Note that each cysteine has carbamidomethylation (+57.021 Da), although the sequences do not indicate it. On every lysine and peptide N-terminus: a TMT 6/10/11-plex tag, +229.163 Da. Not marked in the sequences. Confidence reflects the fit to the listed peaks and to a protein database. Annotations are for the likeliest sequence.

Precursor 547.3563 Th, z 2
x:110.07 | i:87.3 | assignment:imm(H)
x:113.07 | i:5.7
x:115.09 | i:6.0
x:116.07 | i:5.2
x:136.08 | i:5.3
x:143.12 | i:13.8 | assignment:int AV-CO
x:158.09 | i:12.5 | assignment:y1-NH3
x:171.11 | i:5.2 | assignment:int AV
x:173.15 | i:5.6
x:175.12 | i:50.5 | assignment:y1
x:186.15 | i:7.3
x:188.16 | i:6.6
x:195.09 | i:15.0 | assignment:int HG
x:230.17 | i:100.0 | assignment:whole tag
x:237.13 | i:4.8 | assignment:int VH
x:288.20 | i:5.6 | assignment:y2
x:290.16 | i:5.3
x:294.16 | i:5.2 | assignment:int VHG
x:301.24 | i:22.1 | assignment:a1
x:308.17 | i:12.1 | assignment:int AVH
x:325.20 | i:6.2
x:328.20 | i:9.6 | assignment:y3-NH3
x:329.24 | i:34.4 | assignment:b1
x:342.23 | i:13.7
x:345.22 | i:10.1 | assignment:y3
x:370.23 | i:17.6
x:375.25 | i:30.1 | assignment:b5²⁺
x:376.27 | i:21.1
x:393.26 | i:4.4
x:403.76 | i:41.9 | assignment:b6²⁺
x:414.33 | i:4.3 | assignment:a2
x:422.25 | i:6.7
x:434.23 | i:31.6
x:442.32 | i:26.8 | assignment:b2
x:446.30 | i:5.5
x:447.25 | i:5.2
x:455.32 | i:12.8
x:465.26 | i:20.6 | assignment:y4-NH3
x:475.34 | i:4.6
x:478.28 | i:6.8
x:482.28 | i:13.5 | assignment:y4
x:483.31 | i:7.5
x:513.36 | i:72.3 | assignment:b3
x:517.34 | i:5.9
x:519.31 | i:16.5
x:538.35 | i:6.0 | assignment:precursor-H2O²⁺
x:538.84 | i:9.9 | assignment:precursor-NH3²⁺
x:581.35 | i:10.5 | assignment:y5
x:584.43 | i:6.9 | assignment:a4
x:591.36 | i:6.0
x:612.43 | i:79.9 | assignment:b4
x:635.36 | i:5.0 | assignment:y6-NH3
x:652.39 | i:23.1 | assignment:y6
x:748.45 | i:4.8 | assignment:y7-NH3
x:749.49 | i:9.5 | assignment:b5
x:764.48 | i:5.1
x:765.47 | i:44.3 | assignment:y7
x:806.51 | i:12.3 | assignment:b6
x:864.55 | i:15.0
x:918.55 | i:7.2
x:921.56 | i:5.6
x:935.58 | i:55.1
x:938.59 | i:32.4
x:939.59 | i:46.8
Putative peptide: VIAVHGIR
How sure: near certain
Not ruled out: none
PTMs: only the fixed ones
Theoretical neutral mass: 1092.6971 Da
Mass error: +0.9 ppm
Explained intensity: 68%
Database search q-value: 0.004
Order taken from the database: none

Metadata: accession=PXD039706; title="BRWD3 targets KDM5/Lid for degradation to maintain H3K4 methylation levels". The analysed material came from Drosophila melanogaster. Experimental condition: material: embryos; time: 18-24 h after egg laying; extract: anti-HA immunoprecipitation; mixed conditions: BRWD3-HA IP and Oregon-R control IP, 3 replicates each. Proteolysis: trypsin. Fragmentation: HCD; instrument: Orbitrap Fusion.